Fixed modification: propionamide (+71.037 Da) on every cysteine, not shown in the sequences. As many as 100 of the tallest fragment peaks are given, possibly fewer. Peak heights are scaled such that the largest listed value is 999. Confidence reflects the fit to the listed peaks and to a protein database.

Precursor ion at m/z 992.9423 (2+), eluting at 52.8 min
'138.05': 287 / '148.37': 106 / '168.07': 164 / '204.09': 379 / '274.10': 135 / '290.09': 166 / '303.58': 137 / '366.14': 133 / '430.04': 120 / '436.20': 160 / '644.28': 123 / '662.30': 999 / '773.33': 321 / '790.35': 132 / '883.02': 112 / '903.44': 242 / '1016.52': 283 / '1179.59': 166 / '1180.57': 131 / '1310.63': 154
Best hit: NGGETSEMYLIQPEDSSK
P(correct): 0.90
Competing matches: nothing close
Chemical formula: C82H129N21O34S
Calculated monoisotopic mass: 1983.8732 Da
Precursor error: -1.6 ppm
Intensity explained: 55%
Cleavages seen: 6 of 17
Protein: Fibrinogen beta chain (FGB, A0AAA9RU55)
Protein positions: 333-350
Species: Bos taurus
Ion assignments: [(436.20, "y4"), (662.30, "y6 +PE"), (903.44, "y8 +IQ"), (1016.52, "y9 +L"), (1179.59, "y10 +Y"), (1310.63, "y11 +M"), (644.28, "y6-H2O"), (773.33, "y7-NH3")]

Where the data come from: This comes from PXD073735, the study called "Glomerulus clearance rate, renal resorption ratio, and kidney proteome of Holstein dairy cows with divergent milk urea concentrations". Organism(s): Bos taurus. Recorded for this sample: strain: German Holstein; material: kidney cortex and medulla; medium: total mixed ration, 15% crude protein. Digestion protease: trypsin. Instrument: Q Exactive HF.